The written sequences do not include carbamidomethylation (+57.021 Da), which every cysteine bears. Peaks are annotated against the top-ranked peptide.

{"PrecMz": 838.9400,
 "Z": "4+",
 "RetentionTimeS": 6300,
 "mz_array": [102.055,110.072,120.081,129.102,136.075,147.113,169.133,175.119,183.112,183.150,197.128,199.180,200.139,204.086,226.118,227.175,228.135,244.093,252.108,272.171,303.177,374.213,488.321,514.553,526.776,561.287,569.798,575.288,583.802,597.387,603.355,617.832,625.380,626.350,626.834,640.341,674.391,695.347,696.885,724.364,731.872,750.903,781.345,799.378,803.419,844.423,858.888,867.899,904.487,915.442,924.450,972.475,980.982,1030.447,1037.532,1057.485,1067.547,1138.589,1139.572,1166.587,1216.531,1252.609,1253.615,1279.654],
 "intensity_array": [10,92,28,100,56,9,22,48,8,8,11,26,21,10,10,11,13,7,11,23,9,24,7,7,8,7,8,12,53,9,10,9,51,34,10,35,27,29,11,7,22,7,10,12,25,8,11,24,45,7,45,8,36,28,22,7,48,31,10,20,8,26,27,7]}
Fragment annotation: {"y1": 175.119, "y2": 303.177, "y3": 374.213, "y5": 603.355, "y6": 674.391, "y8": 904.487, "y9": 1067.547, "y10": 1138.589, "y10++": 569.798, "y11": 1252.609, "y12++": 695.347, "y15++": 867.899, "y16++": 924.450, "y17++": 980.982, "y18++": 1037.532, "b4": 488.321, "b5": 625.380, "b9++": 526.776, "b10": 1166.587, "b10++": 583.802, "b11++": 640.341, "b12++": 696.885, "y10-NH3++": 561.287, "y15-H2O++": 858.888, "y16-H2O++": 915.442, "y17-NH3++": 972.475, "b10-NH3++": 575.288, "a5": 597.387, "internal LI-CO": 199.180, "internal KA": 200.139, "internal LI": 227.175, "internal NL": 228.135, "internal HN": 252.108, "E immonium": 102.055, "H immonium": 110.072, "F immonium": 120.081, "Y immonium": 136.075, "y11 iso1": 1253.615}
Match: KFVIHPESNNLIIIETDHNAYTEATKAQR - very high
Elemental formula: C148H234N42O47 | Precursor mass error: +2.9 ppm | Intensity explained: 70% | Source protein: Splicing factor 3B subunit 3 (SF3B3, Q15393) | Species: Homo sapiens | Neutral mass: 3351.731 Da | Residues the ladder does not order: K1-I4, P6-N9, E15-D17, T22-E23, T25-K26

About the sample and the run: Derived from Homo sapiens. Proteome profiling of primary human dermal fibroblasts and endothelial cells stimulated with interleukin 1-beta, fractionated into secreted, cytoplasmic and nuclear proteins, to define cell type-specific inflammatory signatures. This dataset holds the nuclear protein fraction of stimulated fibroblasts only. The sample was digested using trypsin. Note that fragmentation was by HCD.